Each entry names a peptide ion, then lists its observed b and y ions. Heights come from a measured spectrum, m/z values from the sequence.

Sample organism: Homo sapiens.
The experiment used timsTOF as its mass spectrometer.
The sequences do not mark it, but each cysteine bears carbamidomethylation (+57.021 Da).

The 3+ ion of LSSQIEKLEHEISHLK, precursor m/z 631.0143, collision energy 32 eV
416.214 42 b4+
484.288 56 y4+
597.372 80 y5+
617.351 92 y10++
647.836 100 b11++
681.872 87 y11++
726.414 62 y6+
738.414 55 y12++
786.436 29 b7+
802.444 45 y13++
816.423 32 b14++
845.960 52 y14++
863.473 39 y7+
889.476 40 y15++
992.516 54 y8+
1028.562 16 b9+
1105.600 27 y9+

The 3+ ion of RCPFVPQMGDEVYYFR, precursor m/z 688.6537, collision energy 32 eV
317.139 16 b2+
322.187 16 y2+
330.668 33 b5++
443.224 30 b7++
485.251 16 y3+
496.230 18 y7++
561.260 23 b4+
648.314 18 y4+
659.289 21 b11++
660.329 100 b5+
702.816 30 y11++
747.382 17 y5+
757.381 11 b6+
876.425 3 y6+
885.440 26 b7+
945.421 6 b15++
991.452 15 y7+
1016.480 4 b8+
1048.473 27 y8+
1179.514 27 y9+
1307.573 17 y10+

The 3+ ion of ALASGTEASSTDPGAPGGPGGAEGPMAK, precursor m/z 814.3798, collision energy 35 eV
446.243 42 y4+
457.724 6 y10++
563.271 100 y13++
598.790 67 y14++
630.309 28 b7+
675.827 15 y16++
701.346 35 b8+
760.366 28 y8+
875.411 29 b10+
914.440 47 y10+
971.461 34 y11+
976.458 55 b11+
1028.483 48 y12+
1091.485 5 b12+
1125.536 22 y13+
1245.559 27 b14+

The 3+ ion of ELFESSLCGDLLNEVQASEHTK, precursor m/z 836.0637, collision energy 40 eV
243.134 50 b2+
390.202 71 b3+
514.262 62 y4+
519.245 72 b4+
601.294 92 y5+
606.277 88 b5+
628.318 55 y11++
672.331 95 y6+
684.859 97 y12++
693.309 80 b6+
770.884 73 y14++
800.390 100 y7+
806.393 68 b7+
850.899 77 y15++
899.458 96 y8+
907.441 44 y16++
950.957 65 y17++
966.424 57 b8+
994.473 80 y18++
1028.501 72 y9+
1058.994 89 y19++
1132.529 65 y20++
1142.544 64 y10+
1251.556 48 b11+
1255.628 70 y11+
1368.712 57 y12+
1540.760 53 y14+

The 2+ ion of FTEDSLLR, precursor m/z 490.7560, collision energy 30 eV
288.203 26 y2+
401.287 30 y3+
488.319 42 y4+
580.225 30 b5+
603.346 55 y5+
732.389 100 y6+
833.436 68 y7+

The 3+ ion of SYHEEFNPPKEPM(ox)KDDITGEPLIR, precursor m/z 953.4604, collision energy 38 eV
388.162 53 b3+
498.340 36 y4+
517.204 42 b4+
684.404 58 y6+
785.452 100 y7+
793.315 42 b6+
865.896 27 b14++
907.358 50 b7+
923.409 63 b15++
976.512 42 y17++
1033.533 47 y18++
1107.067 18 y19++
1181.021 8 b20++

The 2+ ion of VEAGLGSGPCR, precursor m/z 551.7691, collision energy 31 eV
357.177 46 b4+
432.202 47 y3+
489.224 21 y4+
576.256 22 y5+
633.277 72 y6+
746.361 61 y7+
803.383 56 y8+
874.420 100 y9+

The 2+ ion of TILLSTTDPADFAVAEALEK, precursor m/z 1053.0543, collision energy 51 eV
215.139 55 b2+
328.223 100 b3+
441.307 40 b4+
460.277 70 y4+
528.339 56 b5+
589.319 57 y5+
660.356 12 y6+
759.425 44 y7+
845.461 36 b8+
1128.578 12 b11+
1163.594 43 y11+
1260.647 12 y12+
1275.647 36 b12+
1375.674 13 y13+
1664.801 31 y16+

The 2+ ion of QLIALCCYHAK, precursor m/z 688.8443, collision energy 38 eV
242.150 34 b2+
355.209 100 y3+
355.234 40 b3+
426.271 55 b4+
518.272 42 y4+
678.303 31 y5+
838.333 33 y6+
951.418 76 y7+
1022.455 72 y8+
1022.480 59 b8+
1135.539 48 y9+

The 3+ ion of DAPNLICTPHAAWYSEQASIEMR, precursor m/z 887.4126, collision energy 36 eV
511.251 11 b5+
560.266 46 b10++
607.280 56 y10++
624.335 22 b6+
631.303 78 b12++
635.318 43 y5+
706.355 25 y6+
885.413 45 b8+
888.412 100 y15++
1018.951 17 y17++
1050.488 13 y9+
1075.493 72 y18++
1189.057 40 y20++
1237.583 37 y21++

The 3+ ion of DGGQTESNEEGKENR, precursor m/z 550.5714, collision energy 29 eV
358.136 46 b4+
418.204 73 y3+
531.744 64 y9++
596.265 80 y10++
603.321 41 y5+
646.789 100 y11++
732.363 56 y6+
1062.481 54 y9+